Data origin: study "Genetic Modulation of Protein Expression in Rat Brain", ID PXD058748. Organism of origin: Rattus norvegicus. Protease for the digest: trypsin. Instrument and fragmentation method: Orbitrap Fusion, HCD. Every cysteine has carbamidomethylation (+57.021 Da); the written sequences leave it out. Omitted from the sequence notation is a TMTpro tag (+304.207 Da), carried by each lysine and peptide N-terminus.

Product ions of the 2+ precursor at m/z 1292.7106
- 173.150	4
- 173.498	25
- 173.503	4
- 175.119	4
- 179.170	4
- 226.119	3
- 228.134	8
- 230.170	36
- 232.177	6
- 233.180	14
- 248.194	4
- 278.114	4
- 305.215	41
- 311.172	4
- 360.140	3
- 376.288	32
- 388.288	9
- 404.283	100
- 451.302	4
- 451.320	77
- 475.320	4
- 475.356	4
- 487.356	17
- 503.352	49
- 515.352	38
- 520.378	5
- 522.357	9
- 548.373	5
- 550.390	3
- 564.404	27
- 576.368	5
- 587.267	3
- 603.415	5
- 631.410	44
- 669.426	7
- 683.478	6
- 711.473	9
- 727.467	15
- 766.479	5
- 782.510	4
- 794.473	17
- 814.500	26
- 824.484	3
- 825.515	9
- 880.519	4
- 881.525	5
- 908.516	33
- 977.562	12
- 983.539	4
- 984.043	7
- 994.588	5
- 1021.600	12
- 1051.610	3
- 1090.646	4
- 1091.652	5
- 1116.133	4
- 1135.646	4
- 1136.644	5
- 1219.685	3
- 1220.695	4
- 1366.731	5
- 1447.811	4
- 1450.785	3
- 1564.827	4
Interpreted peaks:
451.320 y1 +K
564.404 y2 +L
727.467 y3 +Y
814.500 y4 +S
977.562 y5 +Y
1090.646 y6 +L
1219.685 y7 +E
404.283 b1 +V
503.352 b2 +V
631.410 b3 +Q
794.473 b4 +Y
908.516 b5 +N
1021.600 b6 +I
1135.646 b7 +N
376.288 a1
475.356 a2
603.415 a3
766.479 a4
880.519 a5
228.134 internal VQ
278.114 internal YN
360.140 internal TEE
305.215 tag ion
1136.644 b7 iso1
1220.695 y7 iso1
Leading candidate: VVQYNINTEELYSYLK
Reliability: 0.99
PTMs: only the fixed ones
Elemental formula: C107[13C]14H188N22[15N]4O35
Monoisotopic mass: 2583.4082 Da
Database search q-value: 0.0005
Species: Rattus norvegicus